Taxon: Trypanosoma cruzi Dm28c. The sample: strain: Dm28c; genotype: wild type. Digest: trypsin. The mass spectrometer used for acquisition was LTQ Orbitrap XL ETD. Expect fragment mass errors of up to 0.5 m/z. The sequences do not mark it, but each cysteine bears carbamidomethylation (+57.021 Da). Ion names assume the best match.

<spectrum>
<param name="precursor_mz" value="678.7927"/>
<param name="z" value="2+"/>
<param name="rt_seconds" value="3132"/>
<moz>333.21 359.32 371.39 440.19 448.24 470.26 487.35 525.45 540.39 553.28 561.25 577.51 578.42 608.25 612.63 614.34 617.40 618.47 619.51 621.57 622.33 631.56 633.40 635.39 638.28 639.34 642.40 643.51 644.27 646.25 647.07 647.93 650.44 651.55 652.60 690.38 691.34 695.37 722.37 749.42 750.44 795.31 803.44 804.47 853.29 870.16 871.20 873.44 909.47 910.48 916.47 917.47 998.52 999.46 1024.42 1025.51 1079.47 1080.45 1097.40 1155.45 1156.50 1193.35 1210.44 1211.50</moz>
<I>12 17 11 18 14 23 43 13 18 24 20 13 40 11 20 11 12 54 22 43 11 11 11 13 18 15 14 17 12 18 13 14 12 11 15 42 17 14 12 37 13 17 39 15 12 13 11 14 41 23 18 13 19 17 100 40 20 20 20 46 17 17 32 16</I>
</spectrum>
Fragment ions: y3 = 359.32, y4 = 487.35, y5 = 618.47, y6 = 749.42, y7 = 909.47, y8 = 1024.42, y9 = 1155.45, y9^2 = 578.42, b3 = 333.21, b4 = 448.24, b5 = 608.25, b9 = 1097.40, b10 = 1210.44, y4-17 = 470.26, b7-17 = 853.29, b9-18 = 1079.47, y5 iso1 = 619.51, y6 iso1 = 750.44, y7 iso1 = 910.48, y8 iso1 = 1025.51, y9 iso1 = 1156.50, b10 iso1 = 1211.50
First choice: NSMDCMMQVIK - 99%
Chemical formula: C53H93N15O18S4
Calculated monoisotopic mass: 1355.5706 Da
Matched intensity: 48%
Bond coverage: 9 of 10
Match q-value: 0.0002
Neutral mass: 1355.571 Da